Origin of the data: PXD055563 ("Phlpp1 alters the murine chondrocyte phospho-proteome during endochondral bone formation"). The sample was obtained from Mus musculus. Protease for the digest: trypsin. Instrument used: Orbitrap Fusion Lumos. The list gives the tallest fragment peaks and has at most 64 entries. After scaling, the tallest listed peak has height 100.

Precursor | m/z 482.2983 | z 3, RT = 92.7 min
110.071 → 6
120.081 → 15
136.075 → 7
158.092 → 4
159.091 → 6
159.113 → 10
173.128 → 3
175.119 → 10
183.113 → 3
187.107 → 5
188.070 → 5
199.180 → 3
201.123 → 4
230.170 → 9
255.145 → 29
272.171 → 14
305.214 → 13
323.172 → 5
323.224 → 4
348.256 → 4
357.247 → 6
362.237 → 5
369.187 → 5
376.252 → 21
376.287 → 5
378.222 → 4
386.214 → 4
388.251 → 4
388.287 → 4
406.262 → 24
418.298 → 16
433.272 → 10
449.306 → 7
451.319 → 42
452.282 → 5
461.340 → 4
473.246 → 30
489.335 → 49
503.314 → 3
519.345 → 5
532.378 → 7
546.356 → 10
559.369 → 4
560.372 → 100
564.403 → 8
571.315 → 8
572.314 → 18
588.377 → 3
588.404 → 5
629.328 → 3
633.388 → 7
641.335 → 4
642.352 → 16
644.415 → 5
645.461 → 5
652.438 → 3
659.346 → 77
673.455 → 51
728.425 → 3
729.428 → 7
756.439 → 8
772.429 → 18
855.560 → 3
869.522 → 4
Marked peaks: y1-NH3 = 158.092 | int. SV-CO = 159.113 | int. IS-CO = 173.128 | y1 = 175.119 | int. IS-H2O = 183.113 | int. SV = 187.107 | int. IS = 201.123 | y2-NH3 = 255.145 | y2 = 272.171 | whole tag = 305.214 | a1 = 348.256 | y3-NH3 = 369.187 | b1 = 376.252 | y3 = 386.214 | a2 = 461.340 | y4 = 473.246 | b2 = 489.335 | a3 = 532.378 | b3 = 560.372 | y5 = 572.314 | y6-H2O = 641.335 | a4 = 645.461 | y6 = 659.346 | b4 = 673.455 | y7 = 772.429 | b6-H2O = 855.560
Likeliest peptide: [+304.2071]-ALALISVSNPR, firm
Chemical formula: C58[13C]7H114N16[15N]2O18 | Theoretical neutral mass: 1443.8734 Da | Share of listed intensity explained: 63% | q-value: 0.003 | Protein: 26S proteasome non-ATPase regulatory subunit 2 (Psmd2, Q8VDM4) | Protein positions: 693-703 | Organism: Mus musculus | Precursor neutral mass: 1443.873 Da